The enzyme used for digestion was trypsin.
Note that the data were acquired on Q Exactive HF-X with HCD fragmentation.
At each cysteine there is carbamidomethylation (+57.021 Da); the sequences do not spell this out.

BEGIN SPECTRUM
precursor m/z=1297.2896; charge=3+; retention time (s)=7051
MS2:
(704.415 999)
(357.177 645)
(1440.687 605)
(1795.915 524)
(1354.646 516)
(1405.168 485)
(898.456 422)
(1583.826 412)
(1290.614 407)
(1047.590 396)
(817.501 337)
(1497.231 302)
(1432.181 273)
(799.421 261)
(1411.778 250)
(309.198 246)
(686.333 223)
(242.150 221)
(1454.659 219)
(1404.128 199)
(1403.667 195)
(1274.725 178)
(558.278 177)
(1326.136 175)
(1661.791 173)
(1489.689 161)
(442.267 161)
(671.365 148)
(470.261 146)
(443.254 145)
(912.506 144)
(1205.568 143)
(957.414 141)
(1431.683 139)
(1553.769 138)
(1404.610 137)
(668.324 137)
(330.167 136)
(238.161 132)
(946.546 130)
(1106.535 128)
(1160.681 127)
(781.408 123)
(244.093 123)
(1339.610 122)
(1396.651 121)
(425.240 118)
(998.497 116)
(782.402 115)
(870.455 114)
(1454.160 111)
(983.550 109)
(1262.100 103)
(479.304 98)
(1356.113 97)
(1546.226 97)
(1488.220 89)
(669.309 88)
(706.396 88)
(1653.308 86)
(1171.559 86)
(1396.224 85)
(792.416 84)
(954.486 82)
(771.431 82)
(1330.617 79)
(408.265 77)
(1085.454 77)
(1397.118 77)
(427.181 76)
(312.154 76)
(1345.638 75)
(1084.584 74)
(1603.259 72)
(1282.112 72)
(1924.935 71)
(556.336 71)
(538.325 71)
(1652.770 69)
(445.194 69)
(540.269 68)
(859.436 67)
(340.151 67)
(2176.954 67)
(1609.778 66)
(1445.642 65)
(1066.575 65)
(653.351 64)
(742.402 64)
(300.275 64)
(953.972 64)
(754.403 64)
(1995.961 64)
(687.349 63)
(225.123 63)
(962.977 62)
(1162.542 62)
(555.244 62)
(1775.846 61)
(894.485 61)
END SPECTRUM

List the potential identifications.
LQDISELLATGAGLS(ph)ESEAEPDGDHNITELPQAVAGR(+6)
Posterior probability: 0.95
Alternatives: none

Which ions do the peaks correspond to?
  238.161 y2
  309.198 y3
  408.265 y4
  479.304 y5
  704.415 y7
  817.501 y8
  946.546 y9
  1047.590 y10
  1160.681 y11
  1274.725 y12
  1411.778 y13
  706.396 y13^2+
  1583.826 y15
  792.416 y15^2+
  1795.915 y17
  898.456 y17^2+
  1924.935 y18
  962.977 y18^2+
  998.497 y19^2+
  1106.535 y21^2+
  1339.610 y25^2+
  1454.160 y28^2+
  1489.689 y29^2+
  1546.226 y30^2+
  242.150 b2
  357.177 b3
  470.261 b4
  686.333 b6
  799.421 b7
  912.506 b8
  983.550 b9
  1084.584 b10
  953.972 y18-18^2+
  1162.542 y22-17^2+
  1205.568 y23-98^2+
  1262.100 y24-98^2+
  1290.614 y25-98^2+
  1326.136 y26-98^2+
  1354.646 y27-98^2+
  1405.168 y28-98^2+
  1445.642 y28-17^2+
  1440.687 y29-98^2+
  1497.231 y30-98^2+
  1553.769 y31-98^2+
  225.123 b2-17
  340.151 b3-17
  540.269 b5-17
  668.324 b6-18
  669.309 b6-17
  781.408 b7-18
  782.402 b7-17
  1066.575 b10-18
  442.267 a4
  771.431 a7
  244.093 int QD
  312.154 int ISE-18
  330.167 int ISE
  427.181 int EAEP
  443.254 int ISEL
  445.194 int DISE
  1454.659 y28^2+ isotope

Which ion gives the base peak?
At m/z 704.415 the ion is y7, which denotes the last 7 residues (PQAVAGR), charge 1+.

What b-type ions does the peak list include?
b2, b3, b4, b6, b7, b8, b9 and b10.

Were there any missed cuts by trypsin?
None present.